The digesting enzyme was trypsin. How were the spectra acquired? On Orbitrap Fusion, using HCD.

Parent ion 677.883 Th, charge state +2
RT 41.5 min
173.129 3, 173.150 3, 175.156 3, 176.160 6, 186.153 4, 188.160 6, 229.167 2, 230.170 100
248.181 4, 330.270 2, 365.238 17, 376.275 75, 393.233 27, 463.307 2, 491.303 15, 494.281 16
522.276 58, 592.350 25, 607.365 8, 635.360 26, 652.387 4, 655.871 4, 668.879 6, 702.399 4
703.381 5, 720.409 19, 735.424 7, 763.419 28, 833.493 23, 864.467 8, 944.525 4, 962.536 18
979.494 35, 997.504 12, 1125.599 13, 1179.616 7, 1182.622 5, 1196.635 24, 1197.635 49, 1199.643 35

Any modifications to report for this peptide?
Yes, it carries a TMT 6/10/11-plex tag on the N-terminus and a TMT 6/10/11-plex tag on K7.

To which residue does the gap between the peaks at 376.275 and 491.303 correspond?
With a residue mass of 115.027, aspartate (D) matches the gap of 115.028.

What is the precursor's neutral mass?
The expression (m/z − 1.00728) × 2 evaluates to 1353.751 Da.

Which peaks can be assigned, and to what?
  376.275 y1 +K(+229.16)
  491.303 y2 +D
  592.350 y3 +T
  720.409 y4 +Q
  833.493 y5 +L
  962.536 y6 +E
  393.233 b1 +(+229.16)-Y
  522.276 b2 +E
  635.360 b3 +L
  763.419 b4 +Q
  864.467 b5 +T
  979.494 b6 +D
  702.399 y4-H2O
  703.381 y4-NH3
  944.525 y6-H2O
  365.238 a1
  494.281 a2
  607.365 a3
  735.424 a4
  668.879 prec-H2O 2+
  230.170 intact tag

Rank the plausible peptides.
(+229.16)-YELQTDK(+229.16)
How sure: 0.99

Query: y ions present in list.
y1, y2, y3, y4, y5 and y6.

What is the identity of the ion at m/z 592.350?
What appears at m/z 592.350 is y3, namely the last 3 residues (TDK), charge 1+.

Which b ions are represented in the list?
b1, b2, b3, b4, b5 and b6.